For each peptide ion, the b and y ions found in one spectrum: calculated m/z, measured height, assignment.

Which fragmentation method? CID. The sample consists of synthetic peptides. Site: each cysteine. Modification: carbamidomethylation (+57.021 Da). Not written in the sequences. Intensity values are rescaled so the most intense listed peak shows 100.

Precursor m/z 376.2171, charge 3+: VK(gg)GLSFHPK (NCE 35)
147.113(13) [y1+]; 171.610(2) [b2++]; 191.116(11) [y3++]; 200.121(5) [b3++]; 244.166(68) [y2+]; 256.663(21) [b4++]; 264.650(18) [y4++]; 300.179(17) [b5++]
308.166(46) [y5++]; 342.214(14) [b2+]; 364.708(100) [y6++]; 381.224(14) [y3+]; 393.219(45) [y7++]; 399.235(6) [b3+]; 442.243(77) [b7++]; 490.769(16) [b8++]
512.319(27) [b4+]; 514.288(33) [y8++]; 528.293(59) [y4+]; 599.351(11) [b5+]; 615.325(71) [y5+]; 728.409(3) [y6+]; 746.420(9) [b6+]; 785.430(10) [y7+]

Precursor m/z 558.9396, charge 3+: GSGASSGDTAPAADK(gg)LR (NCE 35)
175.119(3) [y1+]; 202.082(1) [b3+]; 265.674(2) [y3++]; 273.119(14) [b4+]; 288.203(3) [y2+]; 323.188(2) [y4++]; 358.706(5) [y5++]; 360.151(7) [b5+]
442.751(100) [y7++]; 447.183(5) [b6+]; 478.270(7) [y8++]; 504.205(2) [b7+]; 530.341(10) [y3+]; 586.307(8) [y10++]; 614.818(27) [y11++]; 619.232(2) [b8+]
645.368(11) [y4+]; 658.334(66) [y12++]; 694.308(3) [b15++]; 701.850(100) [y13++]; 716.405(9) [y5+]; 720.279(2) [b9+]; 737.368(19) [y14++]; 750.850(2) [b16++]
765.879(64) [y15++]; 787.442(5) [y6+]; 791.317(6) [b10+]; 884.495(24) [y7+]; 955.532(1) [y8+]; 959.406(1) [b12+]

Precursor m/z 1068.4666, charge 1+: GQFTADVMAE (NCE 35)
505.241(2) [b5+]; 620.267(6) [b6+]; 635.271(4) [y6+]; 719.336(44) [b7+]; 736.318(6) [y7+]; 850.376(89) [b8+]; 883.387(8) [y8+]; 921.413(100) [b9+]

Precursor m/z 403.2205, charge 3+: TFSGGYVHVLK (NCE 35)
249.123(100) [b2+]; 408.242(13) [y7++]; 436.753(47) [y8++]; 496.324(13) [y4+]; 553.803(33) [y10++]; 595.393(13) [y5+]

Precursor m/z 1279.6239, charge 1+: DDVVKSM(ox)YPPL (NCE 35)
429.198(5) [b4+]; 489.271(2) [y4+]; 557.293(4) [b5+]; 644.325(8) [b6+]; 723.338(3) [y6+]; 791.360(14) [b7+]; 851.433(16) [y7+]; 950.502(6) [y8+]
954.424(100) [b8+]; 1049.570(19) [y9+]; 1051.476(12) [b9+]; 1148.529(3) [b10+]; 1164.597(16) [y10+]